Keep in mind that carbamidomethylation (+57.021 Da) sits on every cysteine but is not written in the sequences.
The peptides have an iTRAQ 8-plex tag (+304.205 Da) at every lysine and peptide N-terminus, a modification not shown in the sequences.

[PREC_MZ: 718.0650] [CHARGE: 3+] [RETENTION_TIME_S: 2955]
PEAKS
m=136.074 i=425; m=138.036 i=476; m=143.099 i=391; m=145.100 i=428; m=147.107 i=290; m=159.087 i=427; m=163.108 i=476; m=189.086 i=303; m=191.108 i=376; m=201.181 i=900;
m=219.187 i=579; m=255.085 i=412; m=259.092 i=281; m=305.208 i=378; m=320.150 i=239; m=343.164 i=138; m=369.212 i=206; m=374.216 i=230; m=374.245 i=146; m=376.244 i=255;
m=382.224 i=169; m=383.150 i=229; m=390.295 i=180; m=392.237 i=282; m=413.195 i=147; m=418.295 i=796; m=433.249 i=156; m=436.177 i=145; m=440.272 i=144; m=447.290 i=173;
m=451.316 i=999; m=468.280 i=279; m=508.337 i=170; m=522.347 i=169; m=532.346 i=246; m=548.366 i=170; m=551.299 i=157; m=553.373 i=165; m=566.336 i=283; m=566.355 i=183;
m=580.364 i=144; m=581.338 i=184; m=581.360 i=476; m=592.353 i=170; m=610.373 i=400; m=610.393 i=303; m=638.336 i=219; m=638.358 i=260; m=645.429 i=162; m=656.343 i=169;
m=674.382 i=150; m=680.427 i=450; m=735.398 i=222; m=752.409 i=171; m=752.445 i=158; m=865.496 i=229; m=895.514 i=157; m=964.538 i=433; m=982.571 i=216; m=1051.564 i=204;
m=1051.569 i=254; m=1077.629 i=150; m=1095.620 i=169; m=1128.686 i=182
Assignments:
- 451.316: y1 +K
- 566.336: y2 +D
- 752.409: y3 +W
- 418.295: b1 +L
- 581.360: b2 +Y
- 680.427: b3 +V
- 895.514: b5 +TN
- 1095.620: b7 +SL
- 735.398: y3-NH3
- 964.538: b6-H2O
- 1077.629: b7-H2O
- 390.295: a1
- 553.373: a2
- 136.074: imm(Y)
Best match: LYVTNSLFSAWDK (prob. 99%)
Modified residues: only the fixed ones; Elemental formula: C87[13C]14H154N22[15N]2O27; Calculated monoisotopic mass: 2151.1826 Da; Mass error: -4.4 ppm; Observed mass: 2151.173 Da; Order not shown by the fragments: T4-N5, S6-L7, F8-A10

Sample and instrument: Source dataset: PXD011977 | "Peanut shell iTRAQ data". Organism of origin: Arachis hypogaea. Sample conditions: run type: fraction series; material: shell; extract: high-pH reversed-phase peptide fraction; itraq channels: mixed treatment conditions. Digested with trypsin. What were the spectra measured on? TripleTOF 5600.